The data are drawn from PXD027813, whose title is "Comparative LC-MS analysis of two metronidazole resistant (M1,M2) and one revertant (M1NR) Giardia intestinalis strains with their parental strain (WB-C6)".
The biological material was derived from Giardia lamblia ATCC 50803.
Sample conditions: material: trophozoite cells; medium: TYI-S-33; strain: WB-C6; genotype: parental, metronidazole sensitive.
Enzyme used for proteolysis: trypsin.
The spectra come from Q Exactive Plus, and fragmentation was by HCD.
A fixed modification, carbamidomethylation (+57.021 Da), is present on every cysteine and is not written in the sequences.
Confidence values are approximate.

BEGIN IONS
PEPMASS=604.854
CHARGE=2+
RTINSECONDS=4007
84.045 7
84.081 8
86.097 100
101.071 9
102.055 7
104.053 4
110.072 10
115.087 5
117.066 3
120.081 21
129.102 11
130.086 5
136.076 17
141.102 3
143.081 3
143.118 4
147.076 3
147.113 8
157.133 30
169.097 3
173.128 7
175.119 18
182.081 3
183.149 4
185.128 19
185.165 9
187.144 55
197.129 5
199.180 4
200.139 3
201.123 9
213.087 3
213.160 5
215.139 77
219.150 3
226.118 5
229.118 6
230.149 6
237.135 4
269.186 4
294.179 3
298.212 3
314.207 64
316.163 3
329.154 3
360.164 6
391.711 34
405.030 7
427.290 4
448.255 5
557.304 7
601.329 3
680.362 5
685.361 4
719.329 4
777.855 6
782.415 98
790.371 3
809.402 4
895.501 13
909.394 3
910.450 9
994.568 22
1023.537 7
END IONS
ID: TIVIPQGPLDR
Confidence in the match: very strong, 99%
Modifications: none
Theoretical neutral mass: 1207.6925 Da
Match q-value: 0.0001
Source protein: Ribosome assembly factor mrt4 (GL50803_0013412, A0A644FAD8)
Organism: Giardia intestinalis
Assignments:
mz,ion
175.119,y1
557.304,y5
685.361,y6
782.415,y7
391.711,y7(2+)
895.501,y8
448.255,y8(2+)
994.568,y9
215.139,b2
314.207,b3
427.290,b4
197.129,b2-H2O
187.144,a2
185.165,IV-CO internal
201.123,LD-CO internal
213.160,IV internal
226.118,PQ internal
229.118,LD internal
84.045,imm(Q-NH3)
86.097,imm(L/I)
101.071,imm(Q)